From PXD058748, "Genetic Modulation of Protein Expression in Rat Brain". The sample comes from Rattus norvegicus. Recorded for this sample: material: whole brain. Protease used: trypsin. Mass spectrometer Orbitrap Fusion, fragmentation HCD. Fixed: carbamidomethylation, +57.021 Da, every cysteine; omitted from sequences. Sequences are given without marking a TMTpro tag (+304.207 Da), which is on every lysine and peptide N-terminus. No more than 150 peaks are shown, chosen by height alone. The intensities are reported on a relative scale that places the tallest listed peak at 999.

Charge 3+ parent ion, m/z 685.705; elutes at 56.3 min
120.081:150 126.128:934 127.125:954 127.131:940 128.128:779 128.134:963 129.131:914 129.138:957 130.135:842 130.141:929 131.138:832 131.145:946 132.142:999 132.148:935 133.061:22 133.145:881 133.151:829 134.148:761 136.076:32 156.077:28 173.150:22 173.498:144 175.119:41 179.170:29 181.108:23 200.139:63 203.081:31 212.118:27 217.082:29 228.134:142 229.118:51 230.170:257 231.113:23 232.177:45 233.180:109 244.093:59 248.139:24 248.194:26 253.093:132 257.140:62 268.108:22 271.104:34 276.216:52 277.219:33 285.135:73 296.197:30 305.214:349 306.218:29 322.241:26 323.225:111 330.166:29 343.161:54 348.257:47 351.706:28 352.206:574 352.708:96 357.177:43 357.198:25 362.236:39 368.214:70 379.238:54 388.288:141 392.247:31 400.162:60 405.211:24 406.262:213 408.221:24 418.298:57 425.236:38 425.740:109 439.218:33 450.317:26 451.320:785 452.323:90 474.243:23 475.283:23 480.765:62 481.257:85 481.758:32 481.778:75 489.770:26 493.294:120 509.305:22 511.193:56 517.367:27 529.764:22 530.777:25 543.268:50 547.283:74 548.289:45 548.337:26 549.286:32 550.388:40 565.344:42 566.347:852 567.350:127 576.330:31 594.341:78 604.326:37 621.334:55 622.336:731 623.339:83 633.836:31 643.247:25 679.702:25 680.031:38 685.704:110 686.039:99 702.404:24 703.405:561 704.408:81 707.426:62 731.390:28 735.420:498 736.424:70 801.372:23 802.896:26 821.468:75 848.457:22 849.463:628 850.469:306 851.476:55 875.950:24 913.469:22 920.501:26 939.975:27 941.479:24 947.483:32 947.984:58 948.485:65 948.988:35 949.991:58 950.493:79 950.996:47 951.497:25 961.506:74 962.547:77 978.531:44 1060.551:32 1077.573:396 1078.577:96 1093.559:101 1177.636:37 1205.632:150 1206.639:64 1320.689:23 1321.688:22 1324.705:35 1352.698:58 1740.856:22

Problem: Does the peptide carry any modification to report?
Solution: No modifications to list.

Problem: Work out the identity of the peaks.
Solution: y1+ +K at 451.320, y2+ +D at 566.347, y3+ +H at 703.405, y3++ at 352.206, y4++ +F at 425.740, y5+ +Q at 978.531, y5++ at 489.770, y6+ +D at 1093.559, y6++ at 547.283, y8+ +NL at 1320.689, b1+ +T at 406.262, b2+ +S at 493.294, b3+ +E at 622.336, b4+ +L at 735.420, b5+ +N at 849.463, b6+ +L at 962.547, b7+ +D at 1077.573, b8+ +Q at 1205.632, b9+ +F at 1352.698, b11++ +HD at 802.896, y2-H2O+ at 548.337, y5-NH3+ at 961.506, y5-H2O++ at 480.765, y5-NH3++ at 481.257, b2-H2O+ at 475.283, b3-H2O+ at 604.326, b7-NH3+ at 1060.551, a3+ at 594.341, a4+ at 707.426, a5+ at 821.468, a8+ at 1177.636, a9+ at 1324.705, p-H2O+++ at 679.702, p-NH3+++ at 680.031, p+++ at 685.704, int. LN-CO at 200.139, int. SE at 217.082, int. LN at 228.134, int. LD at 229.118, int. DQ at 244.093, int. HD at 253.093, int. FH-CO at 257.140, int. FH at 285.135, int. SEL at 330.166, int. NLD at 343.161, int. ELN at 357.177, int. FHD at 400.162, imm F at 120.081, intact tag at 305.214, reporter ion at 126.128, reporter ion at 127.125, reporter ion at 127.131, reporter ion at 128.128, reporter ion at 128.134, reporter ion at 129.131, reporter ion at 129.138, reporter ion at 130.135, reporter ion at 130.141, reporter ion at 131.138, reporter ion at 131.145, reporter ion at 132.142, reporter ion at 132.148, reporter ion at 133.145, reporter ion at 133.151, reporter ion at 134.148, intact tag 13C at 306.218, y3++ 13C at 352.708, y1+ 13C at 452.323, y5-NH3++ 13C at 481.758, y2+ 13C at 567.350, b3+ 13C at 623.339, p+++ 13C at 686.039, y3+ 13C at 704.408, b4+ 13C at 736.424, b5+ 13C at 850.469, b5+ 13C2 at 851.476, b7+ 13C at 1078.577, b8+ 13C at 1206.639, y8+ 13C at 1321.688

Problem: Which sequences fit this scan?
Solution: TSELNLDQFHDK
Match probability: 99%

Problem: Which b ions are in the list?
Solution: b1, b2, b3, b4, b5, b6, b7, b8, b9 and b11.

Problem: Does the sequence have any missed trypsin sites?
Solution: No, none.